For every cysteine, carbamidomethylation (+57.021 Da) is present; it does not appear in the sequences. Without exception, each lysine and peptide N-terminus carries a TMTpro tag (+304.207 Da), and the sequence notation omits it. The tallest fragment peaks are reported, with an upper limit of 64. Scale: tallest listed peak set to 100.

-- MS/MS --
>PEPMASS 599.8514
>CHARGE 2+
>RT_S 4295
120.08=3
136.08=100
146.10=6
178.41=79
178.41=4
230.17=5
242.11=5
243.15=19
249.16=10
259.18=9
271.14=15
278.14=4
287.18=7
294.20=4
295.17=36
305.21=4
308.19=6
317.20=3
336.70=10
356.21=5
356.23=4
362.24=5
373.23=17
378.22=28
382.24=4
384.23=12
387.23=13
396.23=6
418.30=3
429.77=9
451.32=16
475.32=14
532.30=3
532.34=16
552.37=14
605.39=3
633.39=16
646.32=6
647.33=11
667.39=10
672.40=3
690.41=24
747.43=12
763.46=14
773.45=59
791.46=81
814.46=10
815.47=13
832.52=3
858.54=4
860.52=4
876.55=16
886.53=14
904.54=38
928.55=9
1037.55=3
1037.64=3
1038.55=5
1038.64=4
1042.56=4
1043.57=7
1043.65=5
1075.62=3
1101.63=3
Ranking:
  GLGTGTLYI, near certain, 99%
Molecular formula: C49[13C]7H92N10[15N]2O16 | Matched intensity: 50% | Bond coverage: 7 of 8 | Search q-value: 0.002 | Specificity: one end was not made by the enzyme
Assigned peaks:
  136.08 Imm-Y
  295.17 y2
  305.21 whole tag
  362.24 b1
  475.32 b2
  532.34 b3
  605.39 a4
  633.39 b4
  672.40 b5-H2O
  690.41 b5
  763.46 a6
  773.45 b6-H2O
  791.46 b6
  876.55 a7
  886.53 b7-H2O
  904.54 b7

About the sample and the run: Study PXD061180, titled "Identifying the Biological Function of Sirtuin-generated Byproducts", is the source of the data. Taxon: Homo sapiens. Sample details: strain: HCT116; material: cell lysate; extract: soluble fraction after 48-58 °C heat gradient; multiplexed treatments: water control, O-acetyl-ADP-ribose, ADP-ribose, nicotinamide, NAD, AMP (1 mM each). The enzyme used for digestion was trypsin. Acquired on Orbitrap Fusion Lumos with HCD.